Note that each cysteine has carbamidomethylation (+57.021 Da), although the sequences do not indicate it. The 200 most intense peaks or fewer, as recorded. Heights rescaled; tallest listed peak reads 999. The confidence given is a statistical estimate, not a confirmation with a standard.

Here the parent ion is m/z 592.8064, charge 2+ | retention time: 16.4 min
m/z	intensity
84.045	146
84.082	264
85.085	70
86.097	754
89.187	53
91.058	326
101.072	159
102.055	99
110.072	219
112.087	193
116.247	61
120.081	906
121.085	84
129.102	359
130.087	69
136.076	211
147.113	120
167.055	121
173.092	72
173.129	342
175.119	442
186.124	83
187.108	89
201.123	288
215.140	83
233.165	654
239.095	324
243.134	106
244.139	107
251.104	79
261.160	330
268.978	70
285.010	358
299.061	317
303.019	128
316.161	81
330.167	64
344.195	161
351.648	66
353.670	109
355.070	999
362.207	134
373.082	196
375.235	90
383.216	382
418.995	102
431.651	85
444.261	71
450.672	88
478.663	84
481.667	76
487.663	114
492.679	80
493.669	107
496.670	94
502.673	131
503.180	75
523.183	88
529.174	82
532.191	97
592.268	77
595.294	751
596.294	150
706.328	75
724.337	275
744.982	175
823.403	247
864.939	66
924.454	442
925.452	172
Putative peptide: FLTVEPDAHR
Certainty: near certain, 99%
Mass error: -0.3 ppm
Matched intensity: 53%
Bonds covered: 6 of 9
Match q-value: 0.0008
Measured neutral mass: 1183.598 Da
Order not fixed by the main ion series: F1-L2, P6-D7, A8-H9
Ions assigned:
imm. E-H2O	84.045
imm. L/I	86.097
imm. E	102.055
imm. H	110.072
imm. R-NH3	112.087
imm. F	120.081
imm. F 13C	121.085
internal-TV-CO	173.129
y1	175.119
internal-TV	201.123
internal-LT	215.140
a2	233.165
b2	261.160
internal-TVE	330.167
b3-H2O	344.195
y6-H2O++	353.670
b3	362.207
y3	383.216
y5	595.294
y5 13C	596.294
y6-H2O	706.328
y6	724.337
y7	823.403
y8	924.454
y8 13C	925.452

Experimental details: Biological source: Toxoplasma gondii RH. The sample: strain: RH TIR1; material: tachyzoites grown in human foreskin fibroblasts; genotype: VMP1 auxin-inducible degron, HA-tagged; treatment: no auxin (IAA); time: 48 h post-infection; extract: anti-HA immunoprecipitate. The digesting enzyme was trypsin. The fragmentation method was HCD, and the measurements were made on Q Exactive HF.